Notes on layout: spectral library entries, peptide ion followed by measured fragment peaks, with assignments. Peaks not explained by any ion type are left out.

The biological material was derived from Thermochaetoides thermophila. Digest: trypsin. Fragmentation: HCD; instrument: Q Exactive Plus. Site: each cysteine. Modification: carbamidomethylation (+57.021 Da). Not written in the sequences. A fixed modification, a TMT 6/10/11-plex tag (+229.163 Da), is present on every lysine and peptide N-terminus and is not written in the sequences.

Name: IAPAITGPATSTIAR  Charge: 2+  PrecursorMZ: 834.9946
175.119:11 <y1>
230.169:51 <intact tag>
315.258:31 <a1>
343.253:52 <b1>
386.296:7 <a2>
414.290:58 <b2>
582.380:13 <b4>
695.464:14 <b5>
796.514:8 <b6>
816.455:8 <y8>
825.987:8 <parent-H2O++>
853.531:9 <b7>
873.477:17 <y9>
974.524:28 <y10>
1087.607:8 <y11>
1158.648:7 <y12>
1255.698:100 <y13>
1326.733:58 <y14>
Reliability: confident, 99%

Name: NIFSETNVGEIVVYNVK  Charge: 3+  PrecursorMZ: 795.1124
136.075:7 <immonium Y>
187.071:7 <internal GE>
216.097:8 <internal TN>
230.169:17 <intact tag>
286.139:7 <internal VGE>
300.154:6 <internal GEI>
376.274:60 <y1>
457.296:14 <b2>
475.343:32 <y2>
589.385:59 <y3>
604.364:32 <b3>
673.385:6 <b4-H2O>
691.395:14 <b4>
735.423:9 <y4-NH3>
752.449:100 <y4>
820.438:38 <b5>
851.517:78 <y5>
903.474:10 <b6-H2O>
921.485:28 <b6>
950.585:46 <y6>
1017.517:6 <b7-H2O>
1035.528:73 <b7>
1063.671:8 <y7>
1134.595:26 <b8>
1191.616:13 <b9>
1249.735:10 <y9>
1320.660:58 <b10>
1433.740:7 <b11>
Reliability: confident, 99%

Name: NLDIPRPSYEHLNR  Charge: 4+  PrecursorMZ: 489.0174
110.071:59 <immonium H>
136.075:18 <immonium Y>
175.119:19 <y1>
230.170:20 <intact tag>
270.155:27 <y4++>
289.161:21 <y2>
344.212:12 <b1>
402.245:61 <y3>
457.296:14 <b2>
461.248:22 <y11+++>
539.303:33 <y4>
561.826:21 <b8++>
572.323:100 <b3>
634.827:49 <y10++>
643.353:18 <b9++>
707.879:67 <b10++>
Reliability: confident, 99%